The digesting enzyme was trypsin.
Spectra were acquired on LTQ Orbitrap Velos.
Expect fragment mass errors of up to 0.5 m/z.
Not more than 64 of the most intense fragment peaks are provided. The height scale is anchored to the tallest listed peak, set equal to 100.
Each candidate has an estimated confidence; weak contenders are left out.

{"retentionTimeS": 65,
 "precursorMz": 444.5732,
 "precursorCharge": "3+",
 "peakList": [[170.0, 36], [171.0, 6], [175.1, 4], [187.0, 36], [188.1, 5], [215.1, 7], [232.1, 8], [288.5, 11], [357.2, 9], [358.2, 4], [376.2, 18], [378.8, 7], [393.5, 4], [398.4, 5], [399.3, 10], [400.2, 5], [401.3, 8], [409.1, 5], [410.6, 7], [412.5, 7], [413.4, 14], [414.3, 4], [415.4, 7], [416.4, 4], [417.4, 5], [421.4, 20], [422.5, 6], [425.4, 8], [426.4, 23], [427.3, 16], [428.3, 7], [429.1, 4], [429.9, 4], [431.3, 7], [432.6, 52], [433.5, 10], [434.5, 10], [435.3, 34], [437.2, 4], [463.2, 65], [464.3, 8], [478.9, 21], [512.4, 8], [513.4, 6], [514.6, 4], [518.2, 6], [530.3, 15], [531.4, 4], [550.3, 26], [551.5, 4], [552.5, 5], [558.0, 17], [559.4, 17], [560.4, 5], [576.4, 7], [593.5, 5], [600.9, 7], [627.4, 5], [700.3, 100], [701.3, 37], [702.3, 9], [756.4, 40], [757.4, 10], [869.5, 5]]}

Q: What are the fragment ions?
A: 175.1 is y1 +R, 376.2 is y3 +SN, 463.2 is y4 +S, 576.4 is y5 +L, 559.4 is y10^2, 215.1 is b2 +IT, 399.3 is b4 +AL, 512.4 is b5 +L, 627.4 is b6 +D, 756.4 is b7 +E, 378.8 is b7^2, 869.5 is b8 +L, 435.3 is b8^2, 478.9 is b9^2 +S, 550.3 is y10-18^2, 426.4 is b8-18^2, 187.0 is a2, 464.3 is y4 iso1, 757.4 is b7 iso1

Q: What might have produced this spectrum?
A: ITALLDELSSNR
Posterior probability: 99%

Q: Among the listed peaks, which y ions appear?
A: y1, y3, y4, y5 and y10.

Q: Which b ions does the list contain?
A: b2, b4, b5, b6, b7, b8 and b9.